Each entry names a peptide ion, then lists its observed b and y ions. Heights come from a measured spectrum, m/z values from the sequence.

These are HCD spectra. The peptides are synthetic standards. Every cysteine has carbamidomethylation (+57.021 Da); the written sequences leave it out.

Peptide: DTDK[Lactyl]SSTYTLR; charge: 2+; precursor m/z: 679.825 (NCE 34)
175.1190	201	y1
217.0819	81	b2
288.2030	53	y2
332.1089	32	b3
389.2507	109	y3
514.2745	13	y8(2+)
532.2249	35	b4
552.3140	109	y4
619.2570	17	b5
653.3617	152	y5
740.3937	444	y6
827.4258	999	y7
1027.5419	226	y8
1142.5688	207	y9

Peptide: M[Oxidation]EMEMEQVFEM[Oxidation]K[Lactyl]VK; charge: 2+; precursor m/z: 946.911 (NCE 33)
147.1128	182	y1
246.1812	74	y2
277.0853	999	b2
408.1258	880	b3
446.2973	284	y3
537.1683	411	b4
593.3327	257	y4
722.3753	167	y5
869.4437	513	y6
968.5121	220	y7
1225.6133	191	y9
1356.6538	166	y10
1485.6964	78	y11

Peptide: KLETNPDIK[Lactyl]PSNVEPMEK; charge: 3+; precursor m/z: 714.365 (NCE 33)
147.1128	218	y1
276.1554	89	y2
371.2289	29	b3
407.1959	32	y3
472.2766	31	b4
504.2487	780	y4
515.7473	226	y9(2+)
586.3195	117	b5
615.8054	35	y10(2+)
633.2913	86	y5
683.3723	83	b6
732.3597	74	y6
798.3992	305	b7
846.4026	95	y7
911.4833	467	b8
933.4346	140	y8
1030.4874	999	y9
1111.5994	170	b9
1230.6035	47	y10

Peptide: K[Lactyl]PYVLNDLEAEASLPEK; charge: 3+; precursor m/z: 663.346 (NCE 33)
147.1128	118	y1
276.1554	66	y2
298.1761	55	b2
373.2082	999	y3
451.7345	122	b7(2+)
461.2395	160	b3
486.2922	112	y4
508.2766	47	b8(2+)
560.3079	381	b4
573.3243	271	y5
644.3614	358	y6
673.3920	256	b5
773.4039	214	y7
787.4349	86	b6
844.4411	346	y8
902.4618	796	b7
973.4836	204	y9
1015.5459	132	b8
1144.5885	82	b9

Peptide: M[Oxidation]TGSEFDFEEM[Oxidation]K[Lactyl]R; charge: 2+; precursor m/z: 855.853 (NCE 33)
175.1190	411	y1
249.0903	999	b2
306.1118	141	b3
375.2350	166	y2
393.1439	130	b4
522.1865	66	b5
522.2704	234	y3
651.3130	377	y4
780.3557	563	y5
927.4241	710	y6
1042.4509	742	y7
1189.5194	771	y8
1318.5620	306	y9
1405.5940	244	y10
1462.6155	350	y11
1563.6632	56	y12

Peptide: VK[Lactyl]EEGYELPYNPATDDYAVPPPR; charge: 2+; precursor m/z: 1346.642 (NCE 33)
175.1190	59	y1
272.1717	29	y2
300.1918	103	b2
369.2245	79	y3
429.2344	112	b3
466.2773	999	y4
558.2770	35	b4
565.3456	56	y5
636.3828	24	y6
778.3618	23	b6
799.4461	142	y7
907.4044	52	b7
914.4730	88	y8
1020.4884	30	b8
1029.5000	28	y9
1130.5476	34	y10
1201.5848	22	y11
1298.6376	314	y12
1412.6804	60	y13
1575.7438	32	y14
1672.7965	516	y15
1785.8806	41	y16
1914.9232	28	y17

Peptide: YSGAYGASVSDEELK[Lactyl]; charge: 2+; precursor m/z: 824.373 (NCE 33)
251.1026	241	b2
308.1241	375	b3
379.1612	327	b4
461.2606	164	y3
705.3301	341	y5
792.3622	462	y6
891.4305	226	y7
978.4626	424	y8
1049.4998	220	y9
1106.5211	999	y10
1269.5845	679	y11
1397.6431	120	y13